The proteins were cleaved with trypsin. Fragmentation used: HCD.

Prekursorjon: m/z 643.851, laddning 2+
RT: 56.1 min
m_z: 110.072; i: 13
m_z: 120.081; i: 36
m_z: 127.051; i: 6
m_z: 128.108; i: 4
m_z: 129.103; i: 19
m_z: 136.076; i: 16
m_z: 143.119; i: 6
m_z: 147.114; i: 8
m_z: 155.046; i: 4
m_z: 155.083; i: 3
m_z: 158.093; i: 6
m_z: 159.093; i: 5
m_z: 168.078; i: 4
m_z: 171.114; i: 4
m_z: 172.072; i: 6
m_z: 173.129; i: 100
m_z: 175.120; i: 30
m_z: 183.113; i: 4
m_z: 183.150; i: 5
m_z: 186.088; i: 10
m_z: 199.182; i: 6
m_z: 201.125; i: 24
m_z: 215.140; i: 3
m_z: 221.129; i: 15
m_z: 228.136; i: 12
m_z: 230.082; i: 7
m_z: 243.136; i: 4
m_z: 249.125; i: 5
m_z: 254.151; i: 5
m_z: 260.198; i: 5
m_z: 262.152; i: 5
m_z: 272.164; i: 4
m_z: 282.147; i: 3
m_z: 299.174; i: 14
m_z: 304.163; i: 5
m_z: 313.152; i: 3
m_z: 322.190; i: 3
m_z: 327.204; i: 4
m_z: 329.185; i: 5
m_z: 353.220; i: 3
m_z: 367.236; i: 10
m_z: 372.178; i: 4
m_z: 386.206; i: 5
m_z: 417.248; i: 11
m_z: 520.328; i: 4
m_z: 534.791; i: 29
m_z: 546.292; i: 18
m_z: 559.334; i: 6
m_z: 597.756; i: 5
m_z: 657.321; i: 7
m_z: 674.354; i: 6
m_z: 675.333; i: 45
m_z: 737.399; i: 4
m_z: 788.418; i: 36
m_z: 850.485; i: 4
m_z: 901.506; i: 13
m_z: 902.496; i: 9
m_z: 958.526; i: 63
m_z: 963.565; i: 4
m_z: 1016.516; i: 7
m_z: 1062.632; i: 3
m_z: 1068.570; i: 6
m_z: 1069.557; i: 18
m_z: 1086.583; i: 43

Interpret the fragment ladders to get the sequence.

The precursor has m/z 643.851 and charge 2+, which gives a neutral mass of 1285.687 Da.

y series from the C-terminal end, starting value H2O + H+ (19.018):
y1 175.120: +156.102 = R
y2 304.163: +129.043 = E
y3 417.248: +113.085 = L/I
y4 546.292: +129.044 = E
y5 675.333: +129.041 = E
y6 788.418: +113.085 = L/I
y7 901.506: +113.088 = L/I
y8 958.526: +57.020 = G
y9 1086.583: +128.057 = Q
The last y ion falls 200.11 short of MH+, which corresponds to a gap that may be L/I + S, or T + V (this step gives no order)

Series: b; read from: N-terminus; start: a proton (1.007):
b2 201.125: +200.118 = a gap that may be L/I + S, or T + V (this step gives no order)
b3 329.185: +128.060 = Q
b4 386.206: +57.021 = G

Combined: [200.118 Da]QGLLEELER. These steps give only the mass of each gap. Read L as L or I.

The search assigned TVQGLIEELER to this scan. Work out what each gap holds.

Gap 200.118 -> TV (200.116)
Calculated mass 1285.688 Da; observed 1285.687 Da.

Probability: 99%
Assigned peaks: 175.120: y1; 304.163: y2; 417.248: y3; 546.292: y4; 675.333: y5; 788.418: y6; 901.506: y7; 958.526: y8; 1086.583: y9; 201.125: b2; 329.185: b3; 386.206: b4; 158.093: y1-NH3; 657.321: y5-H2O; 1068.570: y9-H2O; 1069.557: y9-NH3; 534.791: y9-H2O++; 183.113: b2-H2O; 173.129: a2; 143.119: int(GL-CO); 171.114: int(GL); 186.088: int(QG); 215.140: int(IE-CO); 228.136: int(VQ); 243.136: int(IE); 299.174: int(QGL); 372.178: int(IEE)